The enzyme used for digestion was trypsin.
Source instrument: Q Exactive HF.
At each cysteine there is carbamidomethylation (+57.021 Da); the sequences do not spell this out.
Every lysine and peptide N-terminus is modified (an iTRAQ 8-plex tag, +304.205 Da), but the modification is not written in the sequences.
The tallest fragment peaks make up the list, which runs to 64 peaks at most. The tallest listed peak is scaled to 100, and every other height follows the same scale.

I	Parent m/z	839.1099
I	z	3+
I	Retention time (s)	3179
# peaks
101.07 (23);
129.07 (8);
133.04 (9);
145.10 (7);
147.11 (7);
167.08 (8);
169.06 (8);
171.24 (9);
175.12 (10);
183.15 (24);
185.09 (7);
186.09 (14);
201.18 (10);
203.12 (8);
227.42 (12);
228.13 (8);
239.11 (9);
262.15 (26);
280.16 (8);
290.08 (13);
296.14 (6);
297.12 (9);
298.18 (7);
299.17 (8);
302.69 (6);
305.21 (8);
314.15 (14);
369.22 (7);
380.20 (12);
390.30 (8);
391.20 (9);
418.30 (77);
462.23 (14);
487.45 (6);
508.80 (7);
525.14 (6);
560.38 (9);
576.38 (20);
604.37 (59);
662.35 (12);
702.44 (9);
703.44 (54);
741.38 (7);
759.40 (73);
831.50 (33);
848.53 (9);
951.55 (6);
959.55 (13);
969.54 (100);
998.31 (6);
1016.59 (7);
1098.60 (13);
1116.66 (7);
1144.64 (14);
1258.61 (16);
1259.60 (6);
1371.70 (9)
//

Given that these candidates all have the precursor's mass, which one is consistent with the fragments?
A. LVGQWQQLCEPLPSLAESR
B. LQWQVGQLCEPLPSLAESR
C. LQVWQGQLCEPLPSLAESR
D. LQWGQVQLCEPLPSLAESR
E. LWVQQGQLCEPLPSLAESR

Candidate E. The matched b and y ions number 15 for A, 15 for B, 16 for C, 14 for D and 18 for E.

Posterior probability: 99%
Interpreted peaks: y_9 = 969.54 | b_1 = 418.30 | y_7 = 759.40 | b_2 = 604.37 | b_3 = 703.44 | b_4 = 831.50 | y_2 = 262.15 | imm(Q) = 101.07 | a_2 = 576.38 | y_11 = 1258.61 | internal-QQG = 314.15 | y_4 = 462.23 | internal-QG = 186.09 | b_7 = 1144.64 | b_5 = 959.55 | y_10 = 1098.60 | internal-CE = 290.08 | y_6 = 662.35 | y_7++ = 380.20 | y_1 = 175.12 | imm(C(cam)) = 133.04 | y_12 = 1371.70 | y_3 = 391.20 | internal-LPS-H2O = 280.16 | tag ion = 305.21 | internal-VQ = 228.13 | internal-PS-H2O = 167.08 | internal-GQL = 299.17 | a_1 = 390.30 | internal-LPS = 298.18 | b_6 = 1016.59 | internal-PS = 185.09 | y_7-H2O = 741.38 | internal-PSLA = 369.22